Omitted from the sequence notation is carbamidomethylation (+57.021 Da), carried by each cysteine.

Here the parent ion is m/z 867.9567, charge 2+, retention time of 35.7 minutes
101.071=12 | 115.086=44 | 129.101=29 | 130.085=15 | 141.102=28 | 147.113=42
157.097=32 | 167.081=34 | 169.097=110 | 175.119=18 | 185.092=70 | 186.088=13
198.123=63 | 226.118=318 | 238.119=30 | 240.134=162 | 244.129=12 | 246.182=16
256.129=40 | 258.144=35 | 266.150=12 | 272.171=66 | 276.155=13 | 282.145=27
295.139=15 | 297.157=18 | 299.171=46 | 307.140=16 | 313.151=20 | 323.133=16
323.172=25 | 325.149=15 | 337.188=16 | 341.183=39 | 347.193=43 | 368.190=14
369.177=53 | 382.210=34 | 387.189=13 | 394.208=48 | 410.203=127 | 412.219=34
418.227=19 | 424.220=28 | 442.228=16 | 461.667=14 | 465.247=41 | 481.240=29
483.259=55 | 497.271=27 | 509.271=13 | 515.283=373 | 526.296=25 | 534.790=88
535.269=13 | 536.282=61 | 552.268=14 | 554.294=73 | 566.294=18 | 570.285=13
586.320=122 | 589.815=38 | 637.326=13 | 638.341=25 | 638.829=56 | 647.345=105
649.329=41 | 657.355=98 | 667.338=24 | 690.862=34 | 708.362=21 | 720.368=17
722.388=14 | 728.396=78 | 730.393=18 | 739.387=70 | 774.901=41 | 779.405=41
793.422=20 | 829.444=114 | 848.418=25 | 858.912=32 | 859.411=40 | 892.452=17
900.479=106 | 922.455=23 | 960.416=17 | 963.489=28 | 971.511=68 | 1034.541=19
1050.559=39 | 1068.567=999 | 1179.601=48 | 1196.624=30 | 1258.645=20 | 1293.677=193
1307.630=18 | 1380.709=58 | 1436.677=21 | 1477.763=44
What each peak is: Q immonium (101.071); y1-H2O (129.101); y1-NH3 (130.085); y1 (147.113); internal PS-CO (157.097); internal PS-H2O (167.081); b2-H2O (169.097); internal PS (185.092); internal PQ-CO (198.123); internal PQ (226.118); internal SAP-H2O (238.119); b3-H2O (240.134); internal AAT (244.129); internal SAP (256.129); b3 (258.144); y2 (276.155); internal PSP (282.145); internal SPQ-H2O (295.139); internal QPA (297.157); internal SPQ (313.151); internal PQP (323.172); b4-H2O (337.188); internal PAAT (341.183); y3 (347.193); internal QPAA (368.190); internal PAAE (369.177); internal PQPA (394.208); internal PSPQ (410.203); internal PAATA (412.219); y4 (418.227); b5-H2O (424.220); b5 (442.228); internal PQPAA (465.247); internal PAATAA (483.259); y5-H2O (497.271); y5 (515.283); y12^2+ (534.790); internal PQPAAT (566.294); y6 (586.320); y13-H2O^2+ (589.815); y14-H2O^2+ (638.341); y14-NH3^2+ (638.829); y14^2+ (647.345); b7-H2O (649.329); y7 (657.355); b7 (667.338); y15^2+ (690.862); y8 (728.396); y16^2+ (739.387); y17^2+ (774.901); y9 (829.444); y10 (900.479); y11 (971.511); y12-H2O (1050.559); y12 (1068.567); y13-NH3 (1179.601); y13 (1196.624); y14 (1293.677); y15 (1380.709); y16 (1477.763)
Candidate peptides:
1. VSAPSPQPAATAAAPAAEK	almost certain, 99%
Mods: none | Elemental formula: C75H123N21O26 | Theoretical neutral mass: 1733.8948 Da | Precursor mass error: +2.3 ppm | Matched intensity: 82% | Backbone bonds with an ion: 17 of 18 | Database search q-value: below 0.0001 | Order taken from the database: V1-S2

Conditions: Species of origin: Toxoplasma gondii ME49. Recorded for this sample: strain: ME49; extract: in-gel tryptic digest. Protein digestion was performed with trypsin. Recorded on Orbitrap Eclipse.